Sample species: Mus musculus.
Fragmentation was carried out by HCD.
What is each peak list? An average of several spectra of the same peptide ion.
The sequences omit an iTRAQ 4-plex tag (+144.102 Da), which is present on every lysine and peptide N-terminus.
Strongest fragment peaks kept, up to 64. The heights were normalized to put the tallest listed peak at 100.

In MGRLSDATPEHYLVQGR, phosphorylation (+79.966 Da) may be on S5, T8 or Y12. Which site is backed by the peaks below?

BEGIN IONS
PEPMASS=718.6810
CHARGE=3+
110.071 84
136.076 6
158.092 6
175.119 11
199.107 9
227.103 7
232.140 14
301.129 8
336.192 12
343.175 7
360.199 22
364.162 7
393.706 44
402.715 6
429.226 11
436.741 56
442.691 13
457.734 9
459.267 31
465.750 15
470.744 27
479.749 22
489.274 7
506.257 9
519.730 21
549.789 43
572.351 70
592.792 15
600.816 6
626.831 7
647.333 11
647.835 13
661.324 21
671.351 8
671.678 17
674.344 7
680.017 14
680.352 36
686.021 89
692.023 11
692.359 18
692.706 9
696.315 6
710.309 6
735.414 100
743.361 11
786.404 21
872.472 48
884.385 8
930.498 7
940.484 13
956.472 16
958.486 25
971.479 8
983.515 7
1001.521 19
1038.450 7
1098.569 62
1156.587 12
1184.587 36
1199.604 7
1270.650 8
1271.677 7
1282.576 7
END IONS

Localized to S5: MGRLS[Phospho]DATPEHYLVQGR. Checked against b6^2 at 442.691, b6 at 884.385 and y11 at 1270.650: S5 fits, no fit for T8. S5 fits y7^2 at 436.741, y6 at 735.414 and y9 at 1098.569; the alternative, Y12, fails to.

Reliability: 99%
Marked peaks:
* 735.414 = y6
* 686.021 = precursor-H3PO4^3
* 110.071 = imm(H)
* 572.351 = y5
* 1098.569 = y9
* 436.741 = y7^2
* 872.472 = y7
* 393.706 = b6-H3PO4^2
* 549.789 = y9^2
* 1184.587 = b10-H3PO4
* 459.267 = y4
* 958.486 = b8-H3PO4
* 360.199 = y3
* 479.749 = b8-H3PO4^2
* 519.730 = b8-H2O^2
* 786.404 = b6-H3PO4
* 661.324 = b11-H3PO4^2
* 1001.521 = y8
* 592.792 = b10-H3PO4^2
* 232.140 = y2
* 442.691 = b6^2
* 336.192 = b5-H3PO4^2
* 429.226 = b7-H3PO4^2
* 175.119 = y1
* 199.107 = int TP
* 884.385 = b6
* 1270.650 = y11
* 301.129 = int HY
* 364.162 = int PEH
* 626.831 = y11-H2O^2
* 1199.604 = y10
* 983.515 = y8-H2O
* 1038.450 = b8-H2O
* 489.274 = b3
* 343.175 = y3-NH3
* 227.103 = int PE
* 1282.576 = b10
* 136.076 = imm(Y)
* 710.309 = b11^2
* 158.092 = y1-NH3